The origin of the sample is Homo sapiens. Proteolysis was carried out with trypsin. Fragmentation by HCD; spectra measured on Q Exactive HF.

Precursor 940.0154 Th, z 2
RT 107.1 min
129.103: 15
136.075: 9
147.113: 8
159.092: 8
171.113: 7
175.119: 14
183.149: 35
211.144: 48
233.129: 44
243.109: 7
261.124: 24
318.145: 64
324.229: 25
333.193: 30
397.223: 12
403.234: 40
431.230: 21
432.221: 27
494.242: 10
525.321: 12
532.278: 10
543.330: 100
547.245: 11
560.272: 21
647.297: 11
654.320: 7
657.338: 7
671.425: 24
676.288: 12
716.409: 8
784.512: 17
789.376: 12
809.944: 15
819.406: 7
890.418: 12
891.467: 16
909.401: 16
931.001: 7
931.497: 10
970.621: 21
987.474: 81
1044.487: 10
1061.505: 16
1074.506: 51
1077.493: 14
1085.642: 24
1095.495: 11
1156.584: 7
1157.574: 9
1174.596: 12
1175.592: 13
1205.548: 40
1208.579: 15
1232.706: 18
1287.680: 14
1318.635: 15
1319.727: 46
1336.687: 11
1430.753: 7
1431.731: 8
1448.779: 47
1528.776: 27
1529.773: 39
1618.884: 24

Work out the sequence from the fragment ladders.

The precursor appears at m/z 940.0154 with charge 2+; its neutral mass is 1878.016 Da.

The y ladder begins at 19.018 (water plus a proton) and is read from the C-terminus:
y1 147.113: +128.095 = K
y2 333.193: +186.080 = W
y4 543.330: +210.137 = a gap (could be L/I + P, in either order)
y5 671.425: +128.095 = K
y6 784.512: +113.087 = L/I
y8 970.621: +186.109 = a gap (could be S + V, in either order)
y9 1085.642: +115.021 = D
y10 1232.706: +147.064 = F
y11 1319.727: +87.021 = S
y12 1448.779: +129.052 = E
y14 1618.884: +170.105 = a gap (could be A + V, or G + L/I, in either order)
From the end of the y ladder to the whole peptide (MH+): 260.14 = a gap (could be F + L/I, in either order)

b ions, from the N-terminus, starting at a proton (1.007):
b2 261.124: +260.117 = a gap (could be L/I + M(+15.99), or P + Y, in either order)
b3 318.145: +57.021 = G
b4 431.230: +113.085 = L/I
b5 560.272: +129.042 = E
b6 647.297: +87.025 = S
b8 909.401: +262.104 = a gap (could be D + F, in either order)
b ion 1095.495: +186.094 = a gap (could be W, or S + V, in either order)
b ion 1208.579: +113.084 = L/I
b ion 1336.687: +128.108 = K

Putting the steps together: (260.117 Da)GLESFD(186.094 Da)LK(210.137 Da)WK. This is not a full sequence. L = Leu or Ile.

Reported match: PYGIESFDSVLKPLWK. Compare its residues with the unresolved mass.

Gap 260.117 -> PY (260.116)
Gap 186.094 -> SV (186.100)
Gap 210.137 -> PL (210.137)
Calculated mass 1877.993 Da; observed 1878.016 Da.

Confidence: 90%
Peak labels:
129.10 → y1-H2O
136.08 → imm. Y
147.11 → y1
159.09 → imm. W
171.11 → int. GI
183.15 → int. PL-CO
211.14 → int. PL
233.13 → a2
261.12 → b2
318.15 → b3
333.19 → y2
397.22 → int. PLW
403.23 → a4
431.23 → b4
525.32 → y4-H2O
532.28 → a5
543.33 → y4
560.27 → b5
647.30 → b6
671.43 → y5
784.51 → y6
809.94 → y14^2
909.40 → b8
931.00 → p-H2O^2
931.50 → p-NH3^2
970.62 → y8
1077.49 → b10-H2O
1085.64 → y9
1095.50 → b10
1208.58 → b11
1232.71 → y10
1319.73 → y11
1336.69 → b12
1430.75 → y12-H2O
1448.78 → y12
1529.77 → b14-NH3
1618.88 → y14